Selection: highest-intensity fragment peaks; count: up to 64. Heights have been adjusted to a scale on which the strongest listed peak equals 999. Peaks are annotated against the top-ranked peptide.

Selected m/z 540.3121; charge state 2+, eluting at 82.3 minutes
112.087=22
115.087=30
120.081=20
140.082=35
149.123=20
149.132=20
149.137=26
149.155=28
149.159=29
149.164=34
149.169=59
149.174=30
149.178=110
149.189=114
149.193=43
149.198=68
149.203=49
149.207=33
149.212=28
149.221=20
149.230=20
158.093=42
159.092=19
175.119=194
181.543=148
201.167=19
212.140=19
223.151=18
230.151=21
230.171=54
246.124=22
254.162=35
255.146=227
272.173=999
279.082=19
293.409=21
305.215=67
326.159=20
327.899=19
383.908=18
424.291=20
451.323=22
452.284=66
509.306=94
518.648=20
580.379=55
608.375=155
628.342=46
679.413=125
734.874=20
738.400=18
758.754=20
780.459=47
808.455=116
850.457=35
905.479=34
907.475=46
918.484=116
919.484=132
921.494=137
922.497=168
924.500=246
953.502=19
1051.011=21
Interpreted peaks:
112.087 → R-NH3 immonium
120.081 → F immonium
158.093 → y1-NH3
175.119 → y1
254.162 → y2-H2O
255.146 → y2-NH3
272.173 → y2
305.215 → cleaved tag
424.291 → a1
452.284 → b1
509.306 → b2
580.379 → a3
608.375 → b3
628.342 → y6
679.413 → b4
780.459 → a5
808.455 → b5
Match: [TMTpro]-FGVAEPR
Assignment confidence: near certain, 99%
Molecular formula: C43[13C]7H79N11[15N]2O13
Matched intensity: 51%
From protein: Cytochrome c oxidase subunit 6C (Cox6c, Q9CPQ1)
Residues: 40-46
Order taken from the database: none

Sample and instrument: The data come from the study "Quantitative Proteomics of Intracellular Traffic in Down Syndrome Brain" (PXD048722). The biological source of the sample is Mus musculus. The sample: strain: Ts65Dn x B6C3F1 offspring; material: cerebral cortex synaptic fraction; extract: Triton-insoluble synaptic fraction. Peptides were generated by digestion with trypsin. MS/MS acquired on Orbitrap Fusion.